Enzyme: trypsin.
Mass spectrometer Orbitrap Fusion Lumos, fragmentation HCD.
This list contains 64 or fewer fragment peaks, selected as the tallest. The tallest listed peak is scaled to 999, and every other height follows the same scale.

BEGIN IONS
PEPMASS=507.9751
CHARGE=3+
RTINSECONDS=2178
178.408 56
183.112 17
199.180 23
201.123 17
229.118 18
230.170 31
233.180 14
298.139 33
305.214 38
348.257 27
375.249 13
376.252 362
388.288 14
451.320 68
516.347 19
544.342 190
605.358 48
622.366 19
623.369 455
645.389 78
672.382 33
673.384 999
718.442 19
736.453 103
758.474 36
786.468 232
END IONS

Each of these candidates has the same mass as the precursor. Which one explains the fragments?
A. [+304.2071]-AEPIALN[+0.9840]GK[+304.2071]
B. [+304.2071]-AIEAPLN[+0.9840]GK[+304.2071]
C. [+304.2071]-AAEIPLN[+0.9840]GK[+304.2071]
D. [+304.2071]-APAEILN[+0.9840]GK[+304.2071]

(D)
Matched b and y ions stand at 5 for A, 5 for B, 5 for C and 7 for D.

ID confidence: confident
Identified fragments: 201.123 int(LN[+0.9840]-CO); 229.118 int(LN[+0.9840]); 298.139 int(PAE); 305.214 tag ion; 348.257 a1; 376.252 b1; 451.320 y1; 516.347 a3; 544.342 b3; 605.358 y3-H2O; 623.369 y3; 645.389 a4; 673.384 b4; 718.442 y4-H2O; 736.453 y4; 758.474 a5; 786.468 b5